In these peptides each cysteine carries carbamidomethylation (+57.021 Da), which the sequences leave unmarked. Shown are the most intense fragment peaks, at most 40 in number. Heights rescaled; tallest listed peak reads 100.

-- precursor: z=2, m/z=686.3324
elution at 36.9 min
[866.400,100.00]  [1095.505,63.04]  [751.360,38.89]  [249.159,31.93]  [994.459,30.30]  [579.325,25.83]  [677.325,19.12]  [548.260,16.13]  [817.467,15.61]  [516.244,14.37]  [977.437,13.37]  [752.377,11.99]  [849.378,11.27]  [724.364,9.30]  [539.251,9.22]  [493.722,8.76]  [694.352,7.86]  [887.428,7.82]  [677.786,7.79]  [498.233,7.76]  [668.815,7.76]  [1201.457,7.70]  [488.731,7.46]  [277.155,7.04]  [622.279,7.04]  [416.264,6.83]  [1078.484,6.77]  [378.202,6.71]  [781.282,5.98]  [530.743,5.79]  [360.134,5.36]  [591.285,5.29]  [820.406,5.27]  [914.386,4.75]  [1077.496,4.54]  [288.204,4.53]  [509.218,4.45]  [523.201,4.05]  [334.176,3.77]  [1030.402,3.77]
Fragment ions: {"288.204": "y2", "416.264": "y3", "579.325": "y4", "694.352": "y5", "866.400": "y7", "994.459": "y8", "1095.505": "y9", "548.260": "y9++", "277.155": "b2", "378.202": "b3", "849.378": "y7-NH3", "977.437": "y8-NH3", "488.731": "y8-H2O++", "1077.496": "y9-H2O", "1078.484": "y9-NH3", "539.251": "y9-H2O++", "249.159": "a2", "677.325": "parent-H2O++"}
Candidate sequences:
- YITQN[Deamidated]GDYQIR (confidence 99%)
Modified residues: deamidation on N5 | Backbone bonds with an ion: 7 of 10 | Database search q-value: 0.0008 | Stretches of unproven order: Y1-I2, N5-G6, I10-R11

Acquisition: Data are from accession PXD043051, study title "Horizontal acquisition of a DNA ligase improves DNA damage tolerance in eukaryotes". The sample was prepared from Adineta vaga. Sample conditions: material: whole animal soluble protein extract. The proteins underwent trypsin digestion. The instrument used was timsTOF Pro.